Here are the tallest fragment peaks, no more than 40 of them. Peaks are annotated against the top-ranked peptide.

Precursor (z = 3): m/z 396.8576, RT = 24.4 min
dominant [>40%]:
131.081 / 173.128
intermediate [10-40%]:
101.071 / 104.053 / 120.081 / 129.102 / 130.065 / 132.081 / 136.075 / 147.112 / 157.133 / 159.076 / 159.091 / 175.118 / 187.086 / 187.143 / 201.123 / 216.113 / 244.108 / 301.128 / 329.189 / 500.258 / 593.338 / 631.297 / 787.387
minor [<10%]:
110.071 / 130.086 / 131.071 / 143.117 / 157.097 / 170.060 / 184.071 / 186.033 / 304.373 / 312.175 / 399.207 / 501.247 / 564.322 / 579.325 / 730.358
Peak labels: immonium M 104.053, immonium H 110.071, int. GV-CO 129.102, a(2) 131.081, int. GV 157.097, b(2) 159.076, immonium W 159.091, y(1) 175.118, int. GW-CO 216.113, int. GW 244.108, int. GWG 301.128, y(2) 312.175, y(3) 399.207, y(4) 500.258, y(5) 631.297, y(6) 730.358, y(7) 787.387
Candidate: SAGWGVMTSHR 0.99
PTMs: none
Elemental formula: C50H77N17O15S
Calculated mass: 1187.5506 Da
Precursor error: +0.3 ppm
Backbone bonds with an ion: 8 of 10
Observed mass: 1187.551 Da

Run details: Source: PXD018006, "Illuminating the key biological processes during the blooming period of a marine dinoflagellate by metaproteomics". The sample was obtained from Prorocentrum donghaiense. Conditions of this sample: material: cells (field phytoplankton); setting: coastal sea, dinoflagellate bloom area; extract: tryptic peptides, high-pH reversed-phase fraction. The digest was prepared with trypsin. The peptide ions were fragmented by HCD; the mass spectrometer was Q Exactive HF.